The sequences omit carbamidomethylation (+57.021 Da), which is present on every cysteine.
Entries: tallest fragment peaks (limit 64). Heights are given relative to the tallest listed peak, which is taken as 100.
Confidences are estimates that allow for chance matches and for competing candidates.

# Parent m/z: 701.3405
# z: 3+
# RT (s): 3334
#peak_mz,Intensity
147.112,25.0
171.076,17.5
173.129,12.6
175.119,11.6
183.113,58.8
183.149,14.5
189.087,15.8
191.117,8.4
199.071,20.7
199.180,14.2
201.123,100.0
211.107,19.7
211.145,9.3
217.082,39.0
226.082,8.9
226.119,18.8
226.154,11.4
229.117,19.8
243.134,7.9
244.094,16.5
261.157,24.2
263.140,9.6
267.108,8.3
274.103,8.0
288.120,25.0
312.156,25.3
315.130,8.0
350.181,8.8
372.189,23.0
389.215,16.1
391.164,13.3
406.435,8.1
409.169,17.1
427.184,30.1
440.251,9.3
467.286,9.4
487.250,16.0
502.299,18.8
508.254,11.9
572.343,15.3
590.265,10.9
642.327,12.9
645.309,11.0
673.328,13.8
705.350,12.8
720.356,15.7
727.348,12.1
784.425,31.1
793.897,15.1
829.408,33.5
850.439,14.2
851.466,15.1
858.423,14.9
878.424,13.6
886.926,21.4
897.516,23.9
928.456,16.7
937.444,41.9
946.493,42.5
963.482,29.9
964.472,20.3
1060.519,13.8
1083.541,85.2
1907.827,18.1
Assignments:
mz,ion
147.112,y1
261.157,y2
389.215,y3
502.299,y4
946.493,y8
1083.541,y9
720.356,y12++
793.897,y13++
829.408,y14++
886.926,y15++
937.444,y16++
229.117,b2
372.189,y3-NH3
928.456,y8-H2O
878.424,y15-NH3++
211.107,b2-H2O
312.156,b3-H2O
427.184,b4-H2O
201.123,a2
189.087,TD-CO internal
199.071,TD-H2O internal
217.082,TD internal
226.082,EN-H2O internal
244.094,EN internal
267.108,HE internal
288.120,TDA internal
Interpretation: EVTDAFENLHEDSILQNK (0.99)
Calculated monoisotopic mass: 2100.9964 Da
Share of listed intensity explained: 56%
Bonds covered: 11 of 17
Order taken from the database: E1-V2, E7-L9, E11-I14

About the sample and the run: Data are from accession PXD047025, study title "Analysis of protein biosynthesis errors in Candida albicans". Sampled organism(s): Candida albicans. The digest was prepared with trypsin. For these measurements the instrument was Q Exactive.